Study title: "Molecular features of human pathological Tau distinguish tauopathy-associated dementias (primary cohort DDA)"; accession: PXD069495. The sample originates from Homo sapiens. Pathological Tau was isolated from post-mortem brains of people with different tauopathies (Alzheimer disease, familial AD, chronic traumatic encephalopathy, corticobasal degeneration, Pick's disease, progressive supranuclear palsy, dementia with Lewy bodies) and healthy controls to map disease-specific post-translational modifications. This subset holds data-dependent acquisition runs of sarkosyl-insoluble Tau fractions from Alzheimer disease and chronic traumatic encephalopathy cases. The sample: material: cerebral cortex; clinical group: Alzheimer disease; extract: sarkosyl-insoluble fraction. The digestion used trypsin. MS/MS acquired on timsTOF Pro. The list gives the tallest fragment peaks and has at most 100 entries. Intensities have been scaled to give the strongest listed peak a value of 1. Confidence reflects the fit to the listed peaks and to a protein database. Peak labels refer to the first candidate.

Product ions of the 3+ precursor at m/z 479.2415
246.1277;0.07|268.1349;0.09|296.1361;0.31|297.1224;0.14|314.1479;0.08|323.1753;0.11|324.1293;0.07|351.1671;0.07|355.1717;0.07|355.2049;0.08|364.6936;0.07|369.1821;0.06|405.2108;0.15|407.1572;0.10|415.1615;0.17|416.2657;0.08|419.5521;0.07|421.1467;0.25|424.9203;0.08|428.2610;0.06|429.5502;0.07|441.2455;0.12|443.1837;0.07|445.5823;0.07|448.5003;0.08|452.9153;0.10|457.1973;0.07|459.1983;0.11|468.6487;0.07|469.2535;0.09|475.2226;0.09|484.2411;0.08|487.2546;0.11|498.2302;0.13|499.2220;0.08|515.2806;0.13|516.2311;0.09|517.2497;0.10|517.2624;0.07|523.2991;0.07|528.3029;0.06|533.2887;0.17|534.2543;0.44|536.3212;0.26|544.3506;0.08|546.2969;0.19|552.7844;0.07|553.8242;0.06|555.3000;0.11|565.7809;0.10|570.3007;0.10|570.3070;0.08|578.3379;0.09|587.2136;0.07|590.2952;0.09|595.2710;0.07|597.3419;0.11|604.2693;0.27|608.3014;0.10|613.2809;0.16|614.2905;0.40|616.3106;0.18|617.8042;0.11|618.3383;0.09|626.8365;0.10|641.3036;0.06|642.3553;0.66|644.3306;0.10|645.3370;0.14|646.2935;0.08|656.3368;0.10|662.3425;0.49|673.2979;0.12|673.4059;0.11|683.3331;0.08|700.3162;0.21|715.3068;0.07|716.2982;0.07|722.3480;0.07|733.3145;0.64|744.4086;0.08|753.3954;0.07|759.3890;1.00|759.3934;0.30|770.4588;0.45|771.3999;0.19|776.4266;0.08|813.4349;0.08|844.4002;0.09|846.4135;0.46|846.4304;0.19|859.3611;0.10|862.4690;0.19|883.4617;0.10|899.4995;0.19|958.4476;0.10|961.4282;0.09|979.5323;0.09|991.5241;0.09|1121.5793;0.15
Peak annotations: y4 (533.2887), y5 +E (662.3425), y6 +P (759.3890), y7 +S (846.4135), b3 +QGQ (314.1479), b5 +YL (590.2952), y4-H2O (515.2806), y5-H2O (644.3306), y9-H2O 2+ (552.7844), b3-H2O (296.1361), b3-NH3 (297.1224), b4-H2O (459.1983), internal-QYL (405.2108), internal-PEEK (484.2411), internal-EEKE (516.2311), internal-PEEKE (613.2809)
Possible peptides:
  QGQYLSPEEKEK, 90%
Mods: none | Formula: C62H98N16O23 | Theoretical neutral mass: 1434.6991 Da | Mass error: +2.5 ppm | Share of listed intensity explained: 25% | Backbone bonds with an ion: 5 of 11 | Protein match: Dystonin (DST, Q03001) | Organism: Homo sapiens | Residues the ladder does not order: Q1-Q3, Y4-L5, E9-K12